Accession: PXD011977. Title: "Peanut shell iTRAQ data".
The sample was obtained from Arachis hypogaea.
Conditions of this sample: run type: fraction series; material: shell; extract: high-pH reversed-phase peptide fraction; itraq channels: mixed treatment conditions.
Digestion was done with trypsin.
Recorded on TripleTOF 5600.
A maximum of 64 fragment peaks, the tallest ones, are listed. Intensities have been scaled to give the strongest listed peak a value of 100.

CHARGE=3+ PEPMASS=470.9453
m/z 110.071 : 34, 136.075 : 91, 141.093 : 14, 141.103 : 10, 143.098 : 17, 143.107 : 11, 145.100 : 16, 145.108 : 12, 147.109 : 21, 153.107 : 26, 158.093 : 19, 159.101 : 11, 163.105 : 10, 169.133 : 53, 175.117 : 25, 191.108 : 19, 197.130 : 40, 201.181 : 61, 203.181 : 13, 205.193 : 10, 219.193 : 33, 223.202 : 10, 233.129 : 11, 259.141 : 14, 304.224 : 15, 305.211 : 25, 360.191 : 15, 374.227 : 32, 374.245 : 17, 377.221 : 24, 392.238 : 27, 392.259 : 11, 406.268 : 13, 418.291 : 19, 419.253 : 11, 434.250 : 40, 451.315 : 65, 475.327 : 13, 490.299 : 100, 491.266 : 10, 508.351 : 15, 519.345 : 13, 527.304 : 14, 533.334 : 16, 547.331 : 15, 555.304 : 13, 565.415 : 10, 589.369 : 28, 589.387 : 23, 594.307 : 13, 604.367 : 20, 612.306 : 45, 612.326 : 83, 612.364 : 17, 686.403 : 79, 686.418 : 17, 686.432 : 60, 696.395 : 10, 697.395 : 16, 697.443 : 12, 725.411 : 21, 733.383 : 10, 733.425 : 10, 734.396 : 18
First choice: [+304.2054]-SYGLPVITTR
Reliability: secure
Competing matches: none close
Calculated monoisotopic mass: 1409.8185 Da
Error: -3.1 ppm
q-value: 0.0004
Observed mass: 1409.814 Da
Residues whose order the peaks leave open: none
Annotation:
m/z 110.071 : 34 (none), 136.075 : 91 (imm. Y), 141.093 : 14 (none), 141.103 : 10 (none), 143.098 : 17 (none), 143.107 : 11 (none), 145.100 : 16 (none), 145.108 : 12 (none), 147.109 : 21 (none), 153.107 : 26 (none), 158.093 : 19 (y(1)-NH3), 159.101 : 11 (none), 163.105 : 10 (none), 169.133 : 53 (none), 175.117 : 25 (y(1)), 191.108 : 19 (none), 197.130 : 40 (none), 201.181 : 61 (none), 203.181 : 13 (none), 205.193 : 10 (none), 219.193 : 33 (none), 223.202 : 10 (none), 233.129 : 11 (none), 259.141 : 14 (y(2)-NH3), 304.224 : 15 (none), 305.211 : 25 (whole tag), 360.191 : 15 (y(3)-NH3), 374.227 : 32 (none), 374.245 : 17 (none), 377.221 : 24 (y(3)), 392.238 : 27 (b(1)), 392.259 : 11 (none), 406.268 : 13 (none), 418.291 : 19 (none), 419.253 : 11 (none), 434.250 : 40 (none), 451.315 : 65 (none), 475.327 : 13 (none), 490.299 : 100 (y(4)), 491.266 : 10 (none), 508.351 : 15 (none), 519.345 : 13 (none), 527.304 : 14 (a(2)), 533.334 : 16 (none), 547.331 : 15 (none), 555.304 : 13 (b(2)), 565.415 : 10 (none), 589.369 : 28 (y(5)), 589.387 : 23 (none), 594.307 : 13 (b(3)-H2O), 604.367 : 20 (none), 612.306 : 45 (none), 612.326 : 83 (b(3)), 612.364 : 17 (none), 686.403 : 79 (none), 686.418 : 17 (y(6)), 686.432 : 60 (none), 696.395 : 10 (none), 697.395 : 16 (none), 697.443 : 12 (none), 725.411 : 21 (b(4)), 733.383 : 10 (none), 733.425 : 10 (none), 734.396 : 18 (none)